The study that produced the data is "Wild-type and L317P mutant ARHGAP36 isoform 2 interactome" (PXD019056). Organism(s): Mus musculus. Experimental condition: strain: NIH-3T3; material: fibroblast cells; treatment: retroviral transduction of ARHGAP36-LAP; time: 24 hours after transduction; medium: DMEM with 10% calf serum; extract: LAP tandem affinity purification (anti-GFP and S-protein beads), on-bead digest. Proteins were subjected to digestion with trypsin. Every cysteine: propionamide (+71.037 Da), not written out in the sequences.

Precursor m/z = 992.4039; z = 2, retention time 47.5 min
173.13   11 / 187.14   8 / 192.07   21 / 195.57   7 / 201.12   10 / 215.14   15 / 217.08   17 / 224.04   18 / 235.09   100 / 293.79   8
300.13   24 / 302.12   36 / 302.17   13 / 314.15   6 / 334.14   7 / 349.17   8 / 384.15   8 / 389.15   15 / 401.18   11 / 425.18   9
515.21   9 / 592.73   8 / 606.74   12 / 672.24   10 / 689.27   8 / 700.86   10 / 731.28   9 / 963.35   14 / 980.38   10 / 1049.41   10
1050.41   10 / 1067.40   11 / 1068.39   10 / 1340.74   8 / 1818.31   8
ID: NGQTNCYQSYSTMSITD - 90%
Calculated monoisotopic mass: 1982.7986 Da; Matched intensity: 58%; Bonds covered: 6 of 16; Protein match: Ribonuclease pancreatic (RNASE1, P61823); Protein positions: 93-109; Organism: Bos taurus; Observed mass: 1982.793 Da; Specificity: one end was not made by the enzyme; Residues whose order the peaks leave open: N1-Q3, N5-C6, Y7-Q8, Y10-I15, T16-D17
Peak assignments: 173.13 SI-CO internal, 187.14 IT-CO internal, 201.12 SI internal, 215.14 IT internal, 217.08 y2-H2O+, 235.09 y2+, 300.13 b3+, 302.17 SIT internal, 384.15 b4-NH3+, 401.18 b4+, 672.24 b6-NH3+, 689.27 b6+, 963.35 b8-NH3+, 980.38 b8+, 1049.41 b9-H2O+, 1050.41 b9-NH3+, 1067.40 b9+